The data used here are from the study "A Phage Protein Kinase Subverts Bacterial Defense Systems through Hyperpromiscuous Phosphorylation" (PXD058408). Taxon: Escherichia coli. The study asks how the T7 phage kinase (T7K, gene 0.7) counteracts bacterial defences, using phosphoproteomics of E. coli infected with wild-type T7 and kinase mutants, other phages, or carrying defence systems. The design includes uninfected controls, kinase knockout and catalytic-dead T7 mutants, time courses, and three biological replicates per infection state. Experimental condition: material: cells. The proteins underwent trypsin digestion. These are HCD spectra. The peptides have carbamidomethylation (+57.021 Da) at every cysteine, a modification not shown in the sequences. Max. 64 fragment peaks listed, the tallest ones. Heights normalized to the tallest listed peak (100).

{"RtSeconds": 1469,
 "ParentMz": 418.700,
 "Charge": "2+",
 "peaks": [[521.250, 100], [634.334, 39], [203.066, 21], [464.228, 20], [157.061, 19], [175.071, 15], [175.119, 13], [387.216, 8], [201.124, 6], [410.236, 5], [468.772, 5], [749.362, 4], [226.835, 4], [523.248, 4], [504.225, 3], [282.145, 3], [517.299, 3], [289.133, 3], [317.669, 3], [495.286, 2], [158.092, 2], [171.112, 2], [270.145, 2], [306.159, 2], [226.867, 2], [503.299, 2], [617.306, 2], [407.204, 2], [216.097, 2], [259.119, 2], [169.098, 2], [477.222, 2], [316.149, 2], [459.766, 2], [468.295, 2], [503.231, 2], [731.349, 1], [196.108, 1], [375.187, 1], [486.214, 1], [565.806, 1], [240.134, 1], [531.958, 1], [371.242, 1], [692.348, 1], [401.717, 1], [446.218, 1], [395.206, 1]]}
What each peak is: 521.250 -> y5 | 634.334 -> y6 | 203.066 -> b2 | 464.228 -> y4 | 175.071 -> a2 | 175.119 -> y1 | 749.362 -> y7 | 504.225 -> y5-NH3 | 289.133 -> y2-NH3 | 317.669 -> y6++ | 158.092 -> y1-NH3 | 171.112 -> internal LG | 306.159 -> y2 | 617.306 -> y6-NH3 | 407.204 -> y3 | 216.097 -> internal GGT | 316.149 -> b3 | 731.349 -> y7-H2O | 375.187 -> y7++ | 446.218 -> y4-H2O
Proposed peptide: SDLGGTMR
Chance of being right: 99%
Not ruled out: none in contention
Bonds covered: 7 of 7
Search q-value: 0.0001
Protein match: CTP synthase (pyrG, P0A7E7)
Protein's organism: Escherichia coli
Precursor neutral mass: 835.385 Da